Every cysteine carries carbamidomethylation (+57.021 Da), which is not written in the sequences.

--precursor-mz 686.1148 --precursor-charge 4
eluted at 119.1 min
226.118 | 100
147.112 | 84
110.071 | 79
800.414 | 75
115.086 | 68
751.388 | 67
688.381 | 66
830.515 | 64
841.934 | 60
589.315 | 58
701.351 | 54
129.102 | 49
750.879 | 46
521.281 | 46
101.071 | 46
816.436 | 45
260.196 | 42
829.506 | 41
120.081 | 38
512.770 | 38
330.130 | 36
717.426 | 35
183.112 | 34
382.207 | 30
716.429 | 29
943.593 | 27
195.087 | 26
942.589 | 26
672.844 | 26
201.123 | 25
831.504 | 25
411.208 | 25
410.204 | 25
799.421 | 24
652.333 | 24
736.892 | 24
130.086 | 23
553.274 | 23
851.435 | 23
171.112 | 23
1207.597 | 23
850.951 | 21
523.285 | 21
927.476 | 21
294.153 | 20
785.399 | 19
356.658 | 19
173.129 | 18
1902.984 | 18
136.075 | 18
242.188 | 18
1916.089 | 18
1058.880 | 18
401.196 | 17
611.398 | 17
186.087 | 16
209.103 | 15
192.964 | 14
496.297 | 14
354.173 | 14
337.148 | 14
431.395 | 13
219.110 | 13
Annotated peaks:
147.112  y1 +K
260.196  y2 +L
589.315  y5 +DDV
688.381  y6 +V
816.436  y7 +Q
521.281  y9++ +PQ
201.123  b2 +IS
553.274  b5 +SQH
652.333  b6 +V
672.844  b12++
701.351  b13++ +G
750.879  b14++ +V
800.414  b15++ +V
850.951  b16++ +T
129.102  y1-H2O
130.086  y1-NH3
799.421  y7-NH3
927.476  y8-NH3
512.770  y9-NH3++
183.112  b2-H2O
410.204  b8-H2O++
841.934  b16-H2O++
173.129  a2
171.112  internal-VA
186.087  internal-AN
195.087  internal-HG
209.103  internal-AH
226.118  internal-PQ
294.153  internal-HGV
330.130  internal-VDD
354.173  internal-PQQ
101.071  immonium Q
110.071  immonium H
751.388  b14++ 13C
Assignment: ISSQHVANWLAHGVVTPQQVDDVLK - 0.99
Mods: none
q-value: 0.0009
Neutral mass: 2740.430 Da
Order not fixed by the main ion series: I1-S2, S3-H5, A7-H12, P17-Q18, D21-V23

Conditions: The proteins were cleaved with trypsin. Instrument: Q Exactive; fragmentation: HCD.